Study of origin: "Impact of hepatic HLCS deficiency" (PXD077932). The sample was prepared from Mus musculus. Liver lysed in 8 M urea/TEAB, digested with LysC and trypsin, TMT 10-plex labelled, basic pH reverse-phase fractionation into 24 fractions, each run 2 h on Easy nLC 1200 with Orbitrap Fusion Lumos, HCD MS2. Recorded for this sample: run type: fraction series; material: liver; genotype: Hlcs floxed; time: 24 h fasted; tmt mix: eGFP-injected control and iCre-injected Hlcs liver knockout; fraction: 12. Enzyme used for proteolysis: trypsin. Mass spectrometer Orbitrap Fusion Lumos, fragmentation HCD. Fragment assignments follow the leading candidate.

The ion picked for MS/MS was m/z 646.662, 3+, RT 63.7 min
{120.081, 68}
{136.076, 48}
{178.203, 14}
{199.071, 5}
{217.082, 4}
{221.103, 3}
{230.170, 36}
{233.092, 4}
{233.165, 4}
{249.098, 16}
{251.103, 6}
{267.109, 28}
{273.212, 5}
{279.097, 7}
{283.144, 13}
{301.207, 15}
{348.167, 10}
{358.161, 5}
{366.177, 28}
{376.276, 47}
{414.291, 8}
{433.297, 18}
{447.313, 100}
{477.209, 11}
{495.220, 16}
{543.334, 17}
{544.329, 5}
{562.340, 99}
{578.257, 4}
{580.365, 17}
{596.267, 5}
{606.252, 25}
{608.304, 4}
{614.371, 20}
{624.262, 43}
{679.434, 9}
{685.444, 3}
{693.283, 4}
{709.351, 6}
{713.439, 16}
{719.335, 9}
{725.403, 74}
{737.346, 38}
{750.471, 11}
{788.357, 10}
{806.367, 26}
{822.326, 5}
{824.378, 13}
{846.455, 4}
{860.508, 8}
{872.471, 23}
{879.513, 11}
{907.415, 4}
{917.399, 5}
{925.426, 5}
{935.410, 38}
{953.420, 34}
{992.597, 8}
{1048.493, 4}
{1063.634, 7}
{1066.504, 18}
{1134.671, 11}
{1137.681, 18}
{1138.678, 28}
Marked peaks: 376.276 y1 +K[TMT6plex]; 447.313 y2 +A; 562.340 y3 +D; 725.403 y4 +Y; 872.471 y5 +F; 267.109 b2 +EH; 366.177 b3 +V; 495.220 b4 +E; 624.262 b5 +E; 737.346 b6 +I; 824.378 b7 +S; 953.420 b8 +E; 477.209 b8²⁺; 1066.504 b9 +L; 544.329 y3-H2O; 249.098 b2-H2O; 348.167 b3-H2O; 606.252 b5-H2O; 719.335 b6-H2O; 806.367 b7-H2O; 935.410 b8-H2O; 1048.493 b9-H2O; 596.267 a5; 709.351 a6; 925.426 a8; 199.071 SE-H2O internal; 217.082 SE internal; 251.103 YD-CO internal; 279.097 YD internal; 358.161 VEE internal; 120.081 immonium F; 136.076 immonium Y; 230.170 cleaved tag
What it could be:
- EHVEEISELFYDAK[TMT6plex] - 0.99
PTMs: a TMT 6/10/11-plex tag on K14
Formula: C85[13C]4H133N18[15N]O29
Monoisotopic mass: 1936.9621 Da
Intensity explained: 75%
Bond coverage: 12 of 13
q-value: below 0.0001
Species: Mus musculus
Precursor neutral mass: 1936.964 Da
Order not shown by the fragments: E1-H2